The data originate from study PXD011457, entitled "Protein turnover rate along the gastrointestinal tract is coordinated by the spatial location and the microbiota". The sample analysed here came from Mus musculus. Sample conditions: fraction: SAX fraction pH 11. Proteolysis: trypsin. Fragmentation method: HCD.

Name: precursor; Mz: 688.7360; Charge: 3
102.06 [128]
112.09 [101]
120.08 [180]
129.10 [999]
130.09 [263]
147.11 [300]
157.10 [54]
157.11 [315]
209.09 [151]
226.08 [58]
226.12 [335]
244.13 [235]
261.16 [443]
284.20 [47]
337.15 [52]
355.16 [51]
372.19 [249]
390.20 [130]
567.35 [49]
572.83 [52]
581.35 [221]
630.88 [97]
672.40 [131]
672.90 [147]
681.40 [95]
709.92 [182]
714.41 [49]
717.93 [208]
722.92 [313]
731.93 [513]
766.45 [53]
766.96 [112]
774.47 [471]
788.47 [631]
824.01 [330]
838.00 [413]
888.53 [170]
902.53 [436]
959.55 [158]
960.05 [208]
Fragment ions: 147.11 y1 +K; 261.16 y2 +N; 390.20 y3 +E; 581.35 b11 2+; 630.88 b12 2+ +V; 681.40 b13 2+ +T; 731.93 b14 2+ +T; 788.47 b15 2+ +L; 838.00 b16 2+ +V; 902.53 b17 2+ +E; 959.55 b18 2+ +N; 129.10 y1-H2O; 130.09 y1-NH3; 244.13 y2-NH3; 372.19 y3-H2O; 572.83 b11-NH3 2+; 672.40 b13-H2O 2+; 672.90 b13-NH3 2+; 722.92 b14-H2O 2+; 157.10 int. GV; 102.06 Imm-E; 112.09 Imm-R-NH3; 960.05 b18 2+ M+1
Best candidate: RPPVLRAGVNTVTTLVENK
Estimated confidence: 90%
Next best: none close
Mods: none | Formula: C90H158N28O27 | Calculated monoisotopic mass: 2063.1851 Da | Mass error: +0.5 ppm | Explained intensity: 69% | Bonds covered: 8 of 18 | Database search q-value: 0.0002 | Observed mass: 2063.186 Da | Order not shown by the fragments: R1-T11